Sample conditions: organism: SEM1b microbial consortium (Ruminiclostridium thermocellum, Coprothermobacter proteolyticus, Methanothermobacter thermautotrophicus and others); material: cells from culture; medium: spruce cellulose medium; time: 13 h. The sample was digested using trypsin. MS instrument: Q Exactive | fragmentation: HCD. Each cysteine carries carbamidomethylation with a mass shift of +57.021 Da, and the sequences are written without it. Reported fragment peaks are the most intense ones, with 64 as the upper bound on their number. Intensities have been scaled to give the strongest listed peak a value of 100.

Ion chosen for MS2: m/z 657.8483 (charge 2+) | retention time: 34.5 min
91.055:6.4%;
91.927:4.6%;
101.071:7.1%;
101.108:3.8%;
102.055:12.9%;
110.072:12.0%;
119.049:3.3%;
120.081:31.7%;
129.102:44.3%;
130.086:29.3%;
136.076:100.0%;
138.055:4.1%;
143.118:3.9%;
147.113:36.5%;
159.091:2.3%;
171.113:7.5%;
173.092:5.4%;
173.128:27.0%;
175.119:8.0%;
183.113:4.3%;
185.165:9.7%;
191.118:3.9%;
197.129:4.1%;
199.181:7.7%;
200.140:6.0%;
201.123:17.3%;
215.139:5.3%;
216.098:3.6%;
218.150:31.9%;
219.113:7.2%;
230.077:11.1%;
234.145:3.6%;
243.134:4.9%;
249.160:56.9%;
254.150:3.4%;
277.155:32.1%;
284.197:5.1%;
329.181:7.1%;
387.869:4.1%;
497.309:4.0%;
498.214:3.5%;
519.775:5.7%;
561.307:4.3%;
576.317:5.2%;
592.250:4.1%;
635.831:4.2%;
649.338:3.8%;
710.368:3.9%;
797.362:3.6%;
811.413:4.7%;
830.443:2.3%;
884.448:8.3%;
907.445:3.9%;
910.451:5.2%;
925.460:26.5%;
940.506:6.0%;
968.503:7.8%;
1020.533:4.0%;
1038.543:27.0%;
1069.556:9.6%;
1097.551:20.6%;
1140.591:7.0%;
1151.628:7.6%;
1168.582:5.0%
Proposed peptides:
- YLINTVLEEAK with a sodium ion in place of a proton (+21.982 Da); the site is not settled | 90%
Measured neutral mass: 1313.682 Da
Fragment assignments:
m/z 101.108: immonium K
m/z 102.055: immonium E
m/z 129.102: y1-H2O
m/z 130.086: y1-NH3
m/z 136.076: immonium Y
m/z 147.113: y1
m/z 200.140: y2-H2O
m/z 201.123: y2-NH3
m/z 216.098: internal NT
m/z 218.150: y2
m/z 249.160: a2
m/z 277.155: b2
m/z 329.181: y3-H2O
m/z 498.214: y4
m/z 519.775: y9 2+
m/z 576.317: y10 2+
m/z 649.338: parent-NH3 2+
m/z 710.368: y6
m/z 811.413: y7
m/z 907.445: y8-H2O
m/z 925.460: y8
m/z 940.506: a8
m/z 968.503: b8
m/z 1020.533: y9-H2O
m/z 1038.543: y9
m/z 1069.556: a9
m/z 1097.551: b9
m/z 1140.591: a10
m/z 1151.628: y10
m/z 1168.582: b10